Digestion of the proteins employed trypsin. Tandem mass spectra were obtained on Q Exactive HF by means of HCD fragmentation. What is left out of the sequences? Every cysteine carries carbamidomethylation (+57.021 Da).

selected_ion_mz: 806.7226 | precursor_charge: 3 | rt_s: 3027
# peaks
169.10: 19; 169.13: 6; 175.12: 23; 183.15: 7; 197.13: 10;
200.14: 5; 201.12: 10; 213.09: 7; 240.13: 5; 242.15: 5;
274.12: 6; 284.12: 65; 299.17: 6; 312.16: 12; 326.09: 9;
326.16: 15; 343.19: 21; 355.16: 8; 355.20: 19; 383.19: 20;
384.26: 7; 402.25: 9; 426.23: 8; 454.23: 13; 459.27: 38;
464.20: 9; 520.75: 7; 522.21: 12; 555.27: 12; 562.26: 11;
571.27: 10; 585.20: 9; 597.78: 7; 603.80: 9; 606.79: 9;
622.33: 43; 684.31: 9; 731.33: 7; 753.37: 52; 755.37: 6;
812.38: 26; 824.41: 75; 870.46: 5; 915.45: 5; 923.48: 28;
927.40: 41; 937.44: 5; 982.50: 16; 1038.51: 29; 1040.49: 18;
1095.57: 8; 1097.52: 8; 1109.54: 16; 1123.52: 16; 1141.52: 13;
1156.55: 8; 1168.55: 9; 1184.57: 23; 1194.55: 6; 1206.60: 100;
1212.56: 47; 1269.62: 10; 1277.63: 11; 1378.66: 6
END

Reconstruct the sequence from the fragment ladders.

The neutral mass calculated from the precursor m/z 806.7226 and charge 3+ is 2417.146 Da.

In the y series, reading runs from the C-terminus and begins at water plus a proton (19.018):
y1 175.12: +156.10 = R
y 402.25: +227.13 = possibly A + R, or L/I + N, or Q + V (order not shown)
y 459.27: +57.02 = G
y 622.33: +163.06 = Y
y 753.37: +131.04 = M
y 824.41: +71.04 = A
y 923.48: +99.07 = V
y 1038.51: +115.03 = D
y 1109.54: +71.03 = A
y 1206.60: +97.06 = P
y 1277.63: +71.03 = A
Intact peptide (MH+) less the final y ion: 1140.52 = a gap that this step does not resolve

Reading from the N-terminal end, the b series starts at a proton (1.007):
b2 343.19: +342.18 = possibly R + W (order not shown)
b4 555.27: +212.08 = possibly D + P (order not shown)
b5 684.31: +129.04 = E
b6 812.38: +128.07 = Q
b7 927.40: +115.02 = D
b8 1040.49: +113.09 = L/I
b9 1141.52: +101.03 = T
b10 1212.56: +71.04 = A

Sequence with mass gaps: {342.18}{212.08}EQDLTAPADVAMYG{227.13}R. L = Leu or Ile.

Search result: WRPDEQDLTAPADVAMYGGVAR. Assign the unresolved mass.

WR weighs 342.180, for the gap of 342.18.
PD weighs 212.080, for the gap of 212.08.
GVA weighs 227.127, for the gap of 227.13.
Its calculated mass is 2417.143 Da, and the precursor gives 2417.146.

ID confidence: 0.99
Ion assignments:
175.12 → y1
402.25 → y4
459.27 → y5
622.33 → y6
753.37 → y7
824.41 → y8
923.48 → y9
1038.51 → y10
1109.54 → y11
1206.60 → y12
603.80 → y12^2
1277.63 → y13
343.19 → b2
555.27 → b4
684.31 → b5
812.38 → b6
927.40 → b7
464.20 → b7^2
1040.49 → b8
520.75 → b8^2
1141.52 → b9
571.27 → b9^2
1212.56 → b10
606.79 → b10^2
326.16 → b2-NH3
1123.52 → b9-H2O
562.26 → b9-H2O^2
1194.55 → b10-H2O
597.78 → b10-H2O^2
1184.57 → a10
169.10 → internal AP
213.09 → internal PD
240.13 → internal APA
284.12 → internal PAD
355.16 → internal APAD
383.19 → internal PADV
454.23 → internal PADVA